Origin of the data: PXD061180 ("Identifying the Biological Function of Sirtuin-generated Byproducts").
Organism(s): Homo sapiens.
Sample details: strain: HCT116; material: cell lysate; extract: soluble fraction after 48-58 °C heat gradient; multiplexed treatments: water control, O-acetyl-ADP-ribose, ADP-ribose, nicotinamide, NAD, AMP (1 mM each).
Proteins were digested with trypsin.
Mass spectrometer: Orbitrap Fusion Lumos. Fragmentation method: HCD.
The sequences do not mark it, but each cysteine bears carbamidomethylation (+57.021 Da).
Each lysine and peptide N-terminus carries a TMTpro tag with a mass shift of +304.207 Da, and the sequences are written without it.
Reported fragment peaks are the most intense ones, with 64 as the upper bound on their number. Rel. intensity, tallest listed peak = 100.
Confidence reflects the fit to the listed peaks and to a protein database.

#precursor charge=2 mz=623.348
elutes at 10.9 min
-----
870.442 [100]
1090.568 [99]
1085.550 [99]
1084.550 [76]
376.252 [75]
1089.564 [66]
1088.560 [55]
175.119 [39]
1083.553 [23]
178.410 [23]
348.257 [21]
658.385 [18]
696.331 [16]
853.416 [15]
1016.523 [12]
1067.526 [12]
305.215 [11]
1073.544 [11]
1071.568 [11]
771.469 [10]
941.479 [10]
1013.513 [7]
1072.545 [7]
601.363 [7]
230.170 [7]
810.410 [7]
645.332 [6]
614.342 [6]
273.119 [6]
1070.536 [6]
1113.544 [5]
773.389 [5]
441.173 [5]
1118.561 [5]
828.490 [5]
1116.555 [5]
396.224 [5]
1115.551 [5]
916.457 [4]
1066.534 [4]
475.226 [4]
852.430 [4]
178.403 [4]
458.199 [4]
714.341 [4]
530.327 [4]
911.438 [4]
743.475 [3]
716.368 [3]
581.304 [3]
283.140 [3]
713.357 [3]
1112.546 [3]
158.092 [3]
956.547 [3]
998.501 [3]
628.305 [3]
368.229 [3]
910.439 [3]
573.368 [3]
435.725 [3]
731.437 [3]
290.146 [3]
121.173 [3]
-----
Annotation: 870.442 [y9] | 376.252 [b1] | 175.119 [y1] | 348.257 [a1] | 658.385 [b5] | 853.416 [y9-NH3] | 305.215 [cleaved tag] | 1071.568 [b9] | 771.469 [b6] | 601.363 [b4] | 645.332 [y6] | 614.342 [prec-H2O(2+)] | 273.119 [y2-NH3] | 773.389 [y8] | 828.490 [b7] | 396.224 [int PGAGL] | 475.226 [y4] | 852.430 [y9-H2O] | 458.199 [y4-NH3] | 530.327 [b3] | 743.475 [a6] | 716.368 [y7] | 283.140 [int PGAG] | 158.092 [y1-NH3] | 956.547 [b8] | 628.305 [y6-NH3] | 573.368 [a4] | 435.725 [y9(2+)] | 290.146 [y2]
Top hit: APGAGLGQDR
Match probability: 0.99
Mods: only the fixed ones
Share of listed intensity explained: 39%
Cleavages seen: 9 of 9
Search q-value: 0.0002
Protein match: Emerin (EMD, P50402)
Residues: 212-221
Species: Homo sapiens
Order not fixed by the main ion series: none